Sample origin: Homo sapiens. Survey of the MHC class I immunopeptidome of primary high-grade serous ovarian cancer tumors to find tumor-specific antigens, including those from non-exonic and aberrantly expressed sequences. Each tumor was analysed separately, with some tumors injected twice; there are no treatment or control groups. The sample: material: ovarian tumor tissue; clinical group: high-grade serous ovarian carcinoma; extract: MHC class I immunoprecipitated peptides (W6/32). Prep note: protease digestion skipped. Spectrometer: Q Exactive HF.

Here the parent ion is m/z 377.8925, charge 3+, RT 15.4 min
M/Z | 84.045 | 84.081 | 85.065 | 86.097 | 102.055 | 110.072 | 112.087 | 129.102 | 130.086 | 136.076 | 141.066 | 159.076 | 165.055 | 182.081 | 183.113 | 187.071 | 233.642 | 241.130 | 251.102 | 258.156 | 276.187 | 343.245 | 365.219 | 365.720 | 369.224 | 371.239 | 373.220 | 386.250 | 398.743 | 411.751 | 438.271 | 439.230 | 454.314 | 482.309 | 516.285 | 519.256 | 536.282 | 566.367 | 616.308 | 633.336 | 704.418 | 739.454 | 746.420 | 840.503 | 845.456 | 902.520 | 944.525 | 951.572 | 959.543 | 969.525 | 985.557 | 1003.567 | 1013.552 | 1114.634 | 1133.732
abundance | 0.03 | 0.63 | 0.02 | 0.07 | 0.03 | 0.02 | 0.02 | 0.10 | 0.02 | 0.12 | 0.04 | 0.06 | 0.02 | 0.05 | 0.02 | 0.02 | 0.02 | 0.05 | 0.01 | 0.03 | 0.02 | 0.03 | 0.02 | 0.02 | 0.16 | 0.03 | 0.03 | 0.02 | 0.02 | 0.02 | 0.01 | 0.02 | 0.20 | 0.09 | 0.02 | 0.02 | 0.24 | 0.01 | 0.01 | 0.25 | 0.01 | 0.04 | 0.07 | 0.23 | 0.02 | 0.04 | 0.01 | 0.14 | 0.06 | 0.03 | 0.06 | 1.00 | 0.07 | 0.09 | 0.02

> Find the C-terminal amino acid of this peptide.
Tyrosine (Y).

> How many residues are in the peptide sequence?
Its length is 9 residues.

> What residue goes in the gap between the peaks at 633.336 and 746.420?
Between the peaks lies a gap of 113.084, matching leucine or isoleucine (L/I), for which the residue mass is 113.084.

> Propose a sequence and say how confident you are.
* KTRIPPRTY, 99%

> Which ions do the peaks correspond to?
y8 (1003.567); immonium K-NH3 (84.081); y5 (633.336); y4 (536.282); b3-NH3 (369.224); immonium Y (136.076); b4-NH3 (482.309); y6 (746.420); immonium L/I (86.097); y8-H2O (985.557); y1 (182.081); y7 (902.520); TR internal (258.156); TRI internal (371.239); immonium R-NH3 (112.087); y4-NH3 (519.256); b3 (386.250); y3 (439.230); y5-NH3 (616.308)

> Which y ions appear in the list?
y1, y3, y4, y5, y6, y7 and y8.

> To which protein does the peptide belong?
Kanadaptin (SLC4A1AP, Q9BWU0), residues 192 to 200.

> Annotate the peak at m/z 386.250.
m/z 386.250, ion b3, the first 3 residues (KTR), charge 1+.

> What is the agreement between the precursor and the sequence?
The m/z calculates to 377.8926, so the error is -0.3 ppm.